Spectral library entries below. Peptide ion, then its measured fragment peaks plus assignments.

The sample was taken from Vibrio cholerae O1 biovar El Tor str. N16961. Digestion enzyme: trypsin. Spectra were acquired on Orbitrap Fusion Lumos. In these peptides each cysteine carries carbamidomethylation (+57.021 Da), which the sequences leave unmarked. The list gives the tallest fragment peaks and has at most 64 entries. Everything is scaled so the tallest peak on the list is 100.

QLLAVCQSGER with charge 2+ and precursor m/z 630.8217
101.071 3 a1
110.071 1
129.066 3
129.102 2
141.066 2
143.118 4 internal AV-CO
157.134 2 internal LA-CO
169.134 3
171.113 2 internal AV
175.119 11 y1
185.129 5 internal LA
196.145 26
197.129 21
199.181 2 internal LL-CO
214.155 47 a2
224.140 25 b2-H2O
225.124 6 b2-NH3
227.175 2 internal LL
242.150 25 b2
260.106 2 internal VC
260.198 2
273.121 2 internal QSG
289.097 3 internal CQ
310.214 5
313.188 2
337.224 12 b3-H2O
338.208 39 b3-NH3
353.219 3
355.234 21 b3
361.183 6 y3
368.655 4 y6++
371.231 2
381.251 3
387.699 2
408.261 10 b4-H2O
409.244 19 b4-NH3
412.255 2
418.185 2 y7++
426.274 4 b4
431.190 2 y4-NH3
448.216 12 y4
480.321 2
507.329 3 b5-H2O
508.317 2 b5-NH3
558.265 2 y5-H2O
559.247 4 y5-NH3
576.272 17 y5
612.812 2
613.311 2
621.817 53 prec-H2O++
701.264 2
719.277 6 y6-NH3
736.304 90 y6
776.410 2
818.338 3
835.373 72 y7
875.492 2
889.384 2 y8-NH3
906.410 96 y8
1001.489 2 y9-H2O
1002.490 3
1019.494 100 y9
1068.526 2
1132.576 6 y10
Probability: 0.99

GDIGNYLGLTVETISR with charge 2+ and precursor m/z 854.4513
136.076 6 imm(Y)
171.113 2 internal IG
172.072 3 internal GN
175.119 6 y1
188.140 2
201.124 2 internal TV
225.051 2
240.135 2
241.118 2
245.125 2 y2-NH3
249.160 2
250.119 3 internal NY-CO
262.152 6 y2
278.114 2 internal NY
285.157 6 internal IGN
286.139 4 b3
290.115 3
291.097 3
327.095 5
335.136 8 internal GNY
336.117 2
343.162 3 b4
375.131 2
375.237 3 y3
403.199 8
404.186 2
412.184 6
420.225 3
431.194 4
440.179 12 b5-NH3
448.220 6 internal IGNY
457.204 3 b5
460.218 2
476.284 11 y4
488.216 2
490.158 5
516.284 3
525.267 2
557.235 2
558.224 2
575.248 7
585.232 2
592.273 2 a6
602.254 2 b6-H2O
603.243 9 b6-NH3
605.327 10 y5
620.269 6 b6
670.320 2
688.333 5
696.398 2
704.396 11 y6
716.328 4 b7-NH3
733.352 2 b7
805.444 32 y7
918.528 15 y8
931.525 2
957.539 4 y9-H2O
975.549 100 y9
1070.623 2 y10-H2O
1088.634 56 y10
1098.616 2
1251.699 19 y11
1365.743 6 y12
1422.764 9 y13
Probability: 0.99

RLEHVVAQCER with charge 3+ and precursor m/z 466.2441
101.071 5 imm(Q)
110.072 20 imm(H)
115.087 3
116.107 2
129.093 2
129.102 28
130.086 3
136.075 5
147.112 7
152.287 3
171.149 6
173.129 15
175.119 14 y1
178.360 7
185.166 3
186.166 2
200.103 5 internal AQ
201.123 3
226.154 4
244.166 16
254.653 13
268.651 43 b4++
304.187 7
318.185 26 b5++
343.013 3
344.016 4
345.014 10
353.721 5
361.027 11
362.028 11
363.026 27
367.716 5 b6++
399.235 23 b3
433.085 44
449.115 8
462.408 3
464.193 10 y3
508.296 10 a4
536.294 100 b4
573.326 4
575.245 5
592.250 18 y4
607.366 7 a5
635.363 16 b5
646.269 4
660.351 7
663.287 74 y5
688.343 12
730.377 8
734.430 3 b6
745.319 4
762.357 63 y6
861.427 6 y7
Probability: 0.99